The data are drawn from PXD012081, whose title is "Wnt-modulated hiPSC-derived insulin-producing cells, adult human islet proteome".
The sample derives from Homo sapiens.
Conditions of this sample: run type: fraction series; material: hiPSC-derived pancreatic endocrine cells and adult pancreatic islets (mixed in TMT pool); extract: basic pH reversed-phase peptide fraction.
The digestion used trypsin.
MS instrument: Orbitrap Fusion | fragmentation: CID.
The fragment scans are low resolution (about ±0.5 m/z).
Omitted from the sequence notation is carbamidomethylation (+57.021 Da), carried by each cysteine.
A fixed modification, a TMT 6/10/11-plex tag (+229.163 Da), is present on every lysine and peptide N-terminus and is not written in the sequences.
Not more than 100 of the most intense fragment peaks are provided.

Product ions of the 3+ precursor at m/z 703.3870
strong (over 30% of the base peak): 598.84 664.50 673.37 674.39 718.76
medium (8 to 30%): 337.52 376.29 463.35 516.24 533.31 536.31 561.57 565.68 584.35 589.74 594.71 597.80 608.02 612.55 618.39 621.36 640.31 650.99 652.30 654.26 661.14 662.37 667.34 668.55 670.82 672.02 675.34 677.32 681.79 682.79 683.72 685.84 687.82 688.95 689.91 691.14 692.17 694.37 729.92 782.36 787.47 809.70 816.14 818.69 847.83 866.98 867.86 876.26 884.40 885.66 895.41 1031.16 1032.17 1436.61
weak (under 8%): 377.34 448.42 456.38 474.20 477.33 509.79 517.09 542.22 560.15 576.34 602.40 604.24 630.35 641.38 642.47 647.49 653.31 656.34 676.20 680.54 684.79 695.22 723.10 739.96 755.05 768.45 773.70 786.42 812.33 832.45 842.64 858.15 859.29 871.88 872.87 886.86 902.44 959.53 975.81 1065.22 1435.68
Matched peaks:
376.29 y1 +K
463.35 y2 +S
576.34 y3 +L
673.37 y4 +P
337.52 y4++
786.42 y5 +L
847.83 y12++
902.44 b6
516.24 b7++ +E
597.80 b8++ +Y
1435.68 b10 +QL
718.76 b10++
866.98 b13++ +PLS
768.45 y5-H2O
884.40 b6-H2O
377.34 y1 13C
674.39 y4 13C
Possible identities:
1. LADMNQEYQLPLSK [90%]
Elemental formula: C88[13C]8H156N20[15N]2O28S
Bonds covered: 9 of 13
Organism: Homo sapiens